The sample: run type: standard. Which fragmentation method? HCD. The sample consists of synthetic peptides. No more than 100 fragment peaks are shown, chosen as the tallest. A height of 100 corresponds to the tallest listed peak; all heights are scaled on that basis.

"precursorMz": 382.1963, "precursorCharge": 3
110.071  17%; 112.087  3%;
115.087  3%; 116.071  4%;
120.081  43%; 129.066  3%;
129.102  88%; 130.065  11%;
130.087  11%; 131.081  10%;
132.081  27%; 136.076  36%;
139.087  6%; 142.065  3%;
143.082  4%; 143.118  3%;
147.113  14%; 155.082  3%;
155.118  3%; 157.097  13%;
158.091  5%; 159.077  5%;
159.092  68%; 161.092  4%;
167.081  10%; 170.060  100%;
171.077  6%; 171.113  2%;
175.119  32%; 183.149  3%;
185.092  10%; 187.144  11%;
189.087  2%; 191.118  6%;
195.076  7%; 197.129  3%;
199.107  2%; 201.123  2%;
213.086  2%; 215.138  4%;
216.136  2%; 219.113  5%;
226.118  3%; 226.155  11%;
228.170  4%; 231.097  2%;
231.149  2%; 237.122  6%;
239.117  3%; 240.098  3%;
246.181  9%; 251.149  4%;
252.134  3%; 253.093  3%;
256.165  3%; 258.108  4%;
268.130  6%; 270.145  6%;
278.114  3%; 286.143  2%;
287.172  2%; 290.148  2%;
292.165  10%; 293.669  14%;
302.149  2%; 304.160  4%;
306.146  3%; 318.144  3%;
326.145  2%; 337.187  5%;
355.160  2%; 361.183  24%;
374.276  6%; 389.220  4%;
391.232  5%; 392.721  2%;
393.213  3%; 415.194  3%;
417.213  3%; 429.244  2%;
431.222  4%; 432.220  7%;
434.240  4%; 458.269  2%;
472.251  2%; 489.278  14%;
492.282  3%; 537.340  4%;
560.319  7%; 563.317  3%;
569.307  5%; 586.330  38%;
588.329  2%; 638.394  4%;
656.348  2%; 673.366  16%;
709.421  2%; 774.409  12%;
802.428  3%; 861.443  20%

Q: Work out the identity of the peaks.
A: 159.092 is W immonium, 586.330 is y5, 175.119 is y1, 361.183 is y3, 861.443 is y8, 673.366 is y6, 293.669 is y5++, 489.278 is y4, 774.409 is y7, 337.187 is y6++, 158.091 is y1-NH3, 569.307 is y5-NH3, 431.222 is y8++, 304.160 is y2, 112.087 is R-NH3 immonium, 472.251 is y4-NH3

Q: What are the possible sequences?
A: WPSTSPKGER - near certain

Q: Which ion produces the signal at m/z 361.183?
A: The signal at m/z 361.183 is annotated y3: the last 3 residues (GER), charge 1+.

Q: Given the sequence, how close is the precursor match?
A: Theoretical m/z 382.1964; mass error -0.2 ppm.

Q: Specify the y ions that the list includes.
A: y1, y2, y3, y4, y5, y6, y7 and y8.